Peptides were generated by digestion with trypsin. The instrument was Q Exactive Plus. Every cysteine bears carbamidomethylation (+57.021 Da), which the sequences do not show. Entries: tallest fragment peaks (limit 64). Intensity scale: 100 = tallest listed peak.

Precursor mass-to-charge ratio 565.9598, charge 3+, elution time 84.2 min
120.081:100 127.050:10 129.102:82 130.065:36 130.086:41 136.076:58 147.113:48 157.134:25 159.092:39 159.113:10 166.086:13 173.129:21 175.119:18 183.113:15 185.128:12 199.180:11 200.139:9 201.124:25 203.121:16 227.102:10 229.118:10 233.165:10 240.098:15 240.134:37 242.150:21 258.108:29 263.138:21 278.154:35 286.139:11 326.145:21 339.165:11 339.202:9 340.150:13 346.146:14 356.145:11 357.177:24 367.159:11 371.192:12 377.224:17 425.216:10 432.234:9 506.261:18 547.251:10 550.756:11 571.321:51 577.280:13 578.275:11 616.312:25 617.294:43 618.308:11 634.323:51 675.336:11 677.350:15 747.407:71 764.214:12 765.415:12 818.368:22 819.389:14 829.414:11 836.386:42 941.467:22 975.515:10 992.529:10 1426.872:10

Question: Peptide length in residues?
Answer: It contains 15 residues.

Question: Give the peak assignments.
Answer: 147.113 y1, 278.154 y2, 377.224 y3, 506.261 y4, 634.323 y5, 747.407 y6, 975.515 y8, 836.386 b8, 129.102 y1-H2O, 130.086 y1-NH3, 616.312 y5-H2O, 617.294 y5-NH3, 240.134 b2-H2O, 547.251 b5-H2O, 818.368 b8-H2O, 286.139 internal GDL, 339.165 internal QEV-H2O, 357.177 internal QEV, 371.192 internal LQE, 136.076 Imm-Y

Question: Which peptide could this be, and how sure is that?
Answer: EKGYSVGDLLQEVMK [very strong]

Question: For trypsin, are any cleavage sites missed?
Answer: After K2; 1 in total.

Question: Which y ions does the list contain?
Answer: y1, y2, y3, y4, y5, y6 and y8.

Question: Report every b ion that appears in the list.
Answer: b8.

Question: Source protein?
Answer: Uncharacterized protein (JEQ12_019975, A0A6P3TAY9), residues 819 to 833.